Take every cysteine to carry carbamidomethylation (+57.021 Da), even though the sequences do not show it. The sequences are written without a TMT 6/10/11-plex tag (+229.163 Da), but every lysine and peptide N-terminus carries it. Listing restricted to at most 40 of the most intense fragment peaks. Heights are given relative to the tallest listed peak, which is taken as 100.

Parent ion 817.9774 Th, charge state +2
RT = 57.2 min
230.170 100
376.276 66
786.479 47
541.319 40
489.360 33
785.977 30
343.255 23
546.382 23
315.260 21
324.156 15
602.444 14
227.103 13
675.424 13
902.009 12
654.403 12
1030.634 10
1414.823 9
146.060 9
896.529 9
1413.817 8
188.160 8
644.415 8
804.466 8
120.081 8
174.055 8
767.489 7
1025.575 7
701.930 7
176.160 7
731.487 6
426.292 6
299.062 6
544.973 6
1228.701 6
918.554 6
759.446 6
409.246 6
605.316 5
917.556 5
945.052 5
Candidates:
#1 LM(+15.99)DLLEEGLK (99%)
Modified residues: oxidation on M2
Molecular formula: C67[13C]8H129N13[15N]2O22S
Mass error: +2.2 ppm
Matched intensity: 75%
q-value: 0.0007
Protein match: Arginine--tRNA ligase, cytoplasmic (Rars1, Q9D0I9)
Position in protein: 462-471
Taxon: Mus musculus
Fragment matches: 230.170 intact tag, 315.260 a1, 343.255 b1, 376.276 y1, 426.292 b2-64, 489.360 y2, 541.319 b3-64, 546.382 y3, 605.316 b3, 654.403 b4-64, 675.424 y4, 767.489 b5-64, 785.977 parent-64^2, 786.479 parent-64^2 isotope, 804.466 y5, 896.529 b6-64, 917.556 y6, 918.554 y6 isotope, 1025.575 b7-64, 1030.634 y7, 1228.701 y9-64

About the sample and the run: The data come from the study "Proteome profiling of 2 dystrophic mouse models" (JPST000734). Material from Mus musculus was analysed. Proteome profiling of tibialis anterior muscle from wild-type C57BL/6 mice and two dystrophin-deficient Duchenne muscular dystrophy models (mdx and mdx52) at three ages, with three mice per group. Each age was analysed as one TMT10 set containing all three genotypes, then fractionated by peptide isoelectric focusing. Recorded for this sample: strain: C57BL/6 background; material: tibialis anterior muscle; health: mixed: healthy and Duchenne muscular dystrophy models; time: 16 weeks of age; multiplexed genotypes: wild type, mdx, mdx52 (3 mice each); fraction: IEF fraction 29. Cleavage enzyme: trypsin. The instrument was Q Exactive, and the fragmentation method was HCD.